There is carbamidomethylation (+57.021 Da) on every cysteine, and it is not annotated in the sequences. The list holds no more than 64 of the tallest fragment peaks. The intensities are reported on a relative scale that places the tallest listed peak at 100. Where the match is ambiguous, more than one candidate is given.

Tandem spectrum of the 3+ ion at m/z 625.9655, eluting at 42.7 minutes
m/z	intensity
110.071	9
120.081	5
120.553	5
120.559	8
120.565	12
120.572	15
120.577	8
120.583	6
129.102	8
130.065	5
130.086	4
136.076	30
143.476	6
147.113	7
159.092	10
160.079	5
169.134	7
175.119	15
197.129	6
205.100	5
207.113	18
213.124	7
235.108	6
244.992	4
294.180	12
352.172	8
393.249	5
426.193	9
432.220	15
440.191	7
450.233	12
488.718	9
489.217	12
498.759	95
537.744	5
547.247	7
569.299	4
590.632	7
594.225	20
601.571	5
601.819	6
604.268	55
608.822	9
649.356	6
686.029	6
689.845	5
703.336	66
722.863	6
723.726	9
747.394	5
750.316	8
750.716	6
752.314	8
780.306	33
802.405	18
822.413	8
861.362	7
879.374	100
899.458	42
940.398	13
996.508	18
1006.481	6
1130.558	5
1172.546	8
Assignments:
m/z 175.119: y1 +R
m/z 432.220: y3 +QE
m/z 547.247: y4 +D
m/z 604.268: y5 +G
m/z 703.336: y6 +V
m/z 352.172: y6^2+
m/z 802.405: y7 +V
m/z 899.458: y8 +P
m/z 450.233: y8^2+
m/z 996.508: y9 +P
m/z 498.759: y9^2+
m/z 489.217: b8^2+
m/z 537.744: b9^2+ +P
m/z 169.134: internal-VP-CO
m/z 197.129: internal-VP
m/z 294.180: internal-VPP
m/z 393.249: internal-VPPV
m/z 110.071: imm. H
m/z 159.092: imm. W
Possible sequences:
#1 (carb)-NDNAHWVPPVVGDQER - very likely, 85%
Modified residues: carbamylation on the N-terminus
Chemical formula: C80H118N26O27
Backbone bonds with an ion: 8 of 15
Taxon: Caenorhabditis elegans
Neutral mass: 1874.875 Da
Order not shown by the fragments: N1-V7, Q14-E15

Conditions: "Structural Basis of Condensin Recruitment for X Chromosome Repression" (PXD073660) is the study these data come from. Sample origin: Caenorhabditis elegans. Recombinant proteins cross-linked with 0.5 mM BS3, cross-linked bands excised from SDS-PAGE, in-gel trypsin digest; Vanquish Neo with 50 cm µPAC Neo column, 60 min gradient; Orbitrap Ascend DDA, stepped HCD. Experimental condition: treatment: BS3 cross-linking; dose: 0.5 mM BS3; extract: in-gel trypsin digest of cross-linked bands. Proteolysis was carried out with trypsin. Instrument: Orbitrap Ascend.